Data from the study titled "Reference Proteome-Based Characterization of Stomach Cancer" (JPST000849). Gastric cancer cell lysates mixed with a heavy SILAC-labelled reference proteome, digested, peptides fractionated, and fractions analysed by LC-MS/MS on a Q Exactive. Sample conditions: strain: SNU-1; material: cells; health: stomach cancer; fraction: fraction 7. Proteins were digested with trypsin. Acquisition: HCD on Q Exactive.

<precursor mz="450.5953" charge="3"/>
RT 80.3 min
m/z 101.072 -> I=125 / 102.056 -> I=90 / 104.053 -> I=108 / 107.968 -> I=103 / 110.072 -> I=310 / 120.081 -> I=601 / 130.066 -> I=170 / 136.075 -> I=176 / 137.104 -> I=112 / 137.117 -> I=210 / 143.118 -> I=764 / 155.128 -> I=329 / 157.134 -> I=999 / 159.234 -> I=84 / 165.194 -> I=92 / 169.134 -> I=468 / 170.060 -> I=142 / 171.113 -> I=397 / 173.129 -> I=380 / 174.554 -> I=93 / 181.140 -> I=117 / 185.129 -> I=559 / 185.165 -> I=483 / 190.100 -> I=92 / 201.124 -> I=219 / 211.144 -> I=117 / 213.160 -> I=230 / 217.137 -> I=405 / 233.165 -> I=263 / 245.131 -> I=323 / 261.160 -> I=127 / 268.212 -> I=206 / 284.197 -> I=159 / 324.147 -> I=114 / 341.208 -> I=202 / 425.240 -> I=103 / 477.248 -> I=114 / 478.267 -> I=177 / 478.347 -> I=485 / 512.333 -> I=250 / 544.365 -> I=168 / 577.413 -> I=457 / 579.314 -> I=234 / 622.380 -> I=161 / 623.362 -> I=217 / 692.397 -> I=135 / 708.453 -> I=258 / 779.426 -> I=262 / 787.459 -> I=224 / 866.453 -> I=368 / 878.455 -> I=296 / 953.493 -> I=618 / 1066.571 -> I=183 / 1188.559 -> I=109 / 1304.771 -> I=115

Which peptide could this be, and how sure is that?
LAVLSSSLTHWK(+8.01)
Assignment confidence: very strong, 99%
Other possibilities: n/a

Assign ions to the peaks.
y1	155.128
y2	341.208
y3	478.267
y4	579.314
y5	692.397
y6	779.426
y7	866.453
y8	953.493
y8++	477.248
y9	1066.571
b2	185.129
b3	284.197
y1-H2O	137.117
a2	157.134
imm. H	110.072

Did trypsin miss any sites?
Missed cleavages: none.

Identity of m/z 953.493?
m/z 953.493 is assigned as y8, that is, the last 8 residues (SSSLTHWK), charge 1+.

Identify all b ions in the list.
b2 and b3.